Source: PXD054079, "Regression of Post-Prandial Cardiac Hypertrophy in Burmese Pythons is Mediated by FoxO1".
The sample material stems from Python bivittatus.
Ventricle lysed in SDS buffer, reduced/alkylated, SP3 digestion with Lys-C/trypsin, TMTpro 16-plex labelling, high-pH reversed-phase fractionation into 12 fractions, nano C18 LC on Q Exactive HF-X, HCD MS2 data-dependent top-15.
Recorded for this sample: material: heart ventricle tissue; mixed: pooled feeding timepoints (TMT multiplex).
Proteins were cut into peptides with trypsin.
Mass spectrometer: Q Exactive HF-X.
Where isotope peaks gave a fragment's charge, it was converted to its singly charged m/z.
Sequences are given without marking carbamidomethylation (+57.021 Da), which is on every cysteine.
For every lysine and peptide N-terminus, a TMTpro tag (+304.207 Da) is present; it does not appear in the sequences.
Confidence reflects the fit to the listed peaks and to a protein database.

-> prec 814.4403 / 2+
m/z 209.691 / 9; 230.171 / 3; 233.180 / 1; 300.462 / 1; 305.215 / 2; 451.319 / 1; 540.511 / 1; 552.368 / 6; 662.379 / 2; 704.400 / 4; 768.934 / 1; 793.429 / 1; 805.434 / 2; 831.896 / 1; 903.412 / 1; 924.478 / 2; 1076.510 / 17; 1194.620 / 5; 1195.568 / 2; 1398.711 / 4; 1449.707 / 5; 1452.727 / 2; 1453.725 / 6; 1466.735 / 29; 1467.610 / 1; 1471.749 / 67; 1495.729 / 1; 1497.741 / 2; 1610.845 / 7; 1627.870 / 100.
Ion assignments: 305.215 (intact tag), 451.319 (y1), 552.368 (y2), 704.400 (b3), 805.434 (precursor-H2O^2), 924.478 (y5), 1076.510 (b6), 1194.620 (y7), 1627.870 (precursor)
Plausible peptides:
1) ENRPCDTK (90%)
Modifications: only the fixed ones; Elemental formula: C55[13C]14H116N16[15N]4O22S; Theoretical neutral mass: 1626.8645 Da; Backbone bonds with an ion: 4 of 7; From protein: Properdin (CFP, A0A9F2NHA8); Taxon: Python bivittatus; Observed mass: 1626.866 Da